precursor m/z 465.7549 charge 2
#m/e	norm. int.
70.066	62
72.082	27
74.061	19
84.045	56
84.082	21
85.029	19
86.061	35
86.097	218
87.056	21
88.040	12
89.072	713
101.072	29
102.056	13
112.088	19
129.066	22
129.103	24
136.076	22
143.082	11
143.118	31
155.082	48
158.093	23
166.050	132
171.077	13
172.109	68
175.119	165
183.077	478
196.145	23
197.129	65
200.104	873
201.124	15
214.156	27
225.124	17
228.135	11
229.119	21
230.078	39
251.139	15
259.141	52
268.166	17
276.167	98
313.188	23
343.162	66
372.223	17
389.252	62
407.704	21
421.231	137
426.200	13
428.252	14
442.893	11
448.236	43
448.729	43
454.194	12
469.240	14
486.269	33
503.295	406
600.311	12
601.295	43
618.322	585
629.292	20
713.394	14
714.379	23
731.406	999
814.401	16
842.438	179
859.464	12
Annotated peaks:
175.119  y1 +R
276.167  y2 +T
389.252  y3 +L
503.295  y4 +N
618.322  y5 +D
731.406  y6 +I
859.464  y7 +Q
200.104  b2 +AQ
313.188  b3 +I
158.093  y1-NH3
259.141  y2-NH3
372.223  y3-NH3
486.269  y4-NH3
600.311  y5-H2O
601.295  y5-NH3
713.394  y6-H2O
714.379  y6-NH3
842.438  y7-NH3
421.231  y7-H2O^2
183.077  b2-NH3
172.109  a2
201.124  internal ID-CO
228.135  internal NL
229.119  internal ID
230.078  internal DN
343.162  internal IDN
74.061  Imm-T
84.045  Imm-Q-NH3
86.097  Imm-L/I
87.056  Imm-N
88.040  Imm-D
101.072  Imm-Q
112.088  Imm-R-NH3
Suggested sequence: AQIDNLTR
Conf.: 99%
Other possibilities: n/a
Modified residues: none
Elemental formula: C38H67N13O14
Error: +2.4 ppm
Protein match: Desmoplakin (DSP, P15924)
Position in protein: 1393-1400
Species: Homo sapiens
Order taken from the database: none

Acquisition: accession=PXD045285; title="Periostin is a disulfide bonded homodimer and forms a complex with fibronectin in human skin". Sampled organism(s): Homo sapiens. Digestion: trypsin. Instrument: Orbitrap Eclipse, HCD.